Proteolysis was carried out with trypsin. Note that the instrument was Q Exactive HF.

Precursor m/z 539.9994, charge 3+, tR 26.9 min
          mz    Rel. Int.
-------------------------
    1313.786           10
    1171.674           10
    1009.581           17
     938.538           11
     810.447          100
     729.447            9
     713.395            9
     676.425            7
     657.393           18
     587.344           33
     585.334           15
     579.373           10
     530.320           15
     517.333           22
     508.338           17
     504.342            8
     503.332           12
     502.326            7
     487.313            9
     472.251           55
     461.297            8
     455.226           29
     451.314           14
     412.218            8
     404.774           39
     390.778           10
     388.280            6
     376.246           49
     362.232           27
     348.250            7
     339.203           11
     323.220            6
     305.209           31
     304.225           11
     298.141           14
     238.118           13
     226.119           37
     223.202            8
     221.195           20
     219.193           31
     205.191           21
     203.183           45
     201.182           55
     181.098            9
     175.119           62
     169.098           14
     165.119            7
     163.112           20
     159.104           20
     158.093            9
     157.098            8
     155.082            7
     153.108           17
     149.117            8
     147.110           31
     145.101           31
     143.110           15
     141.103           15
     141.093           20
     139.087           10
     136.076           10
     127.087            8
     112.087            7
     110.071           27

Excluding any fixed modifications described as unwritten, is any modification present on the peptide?
Reportable modification: yes; an iTRAQ 8-plex tag on the N-terminus and an iTRAQ 8-plex tag on K2.

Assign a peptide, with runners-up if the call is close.
[+304.2054]-AK[+304.2054]PQIPAER
Conf.: 99%

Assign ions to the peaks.
175.12 = y1, 472.25 = y4, 585.33 = y5, 713.40 = y6, 810.45 = y7, 376.25 = b1, 404.77 = b2(2+), 517.33 = b4(2+), 158.09 = y1-NH3, 455.23 = y4-NH3, 348.25 = a1, 298.14 = internal-PAE, 339.20 = internal-PQI, 112.09 = imm R-NH3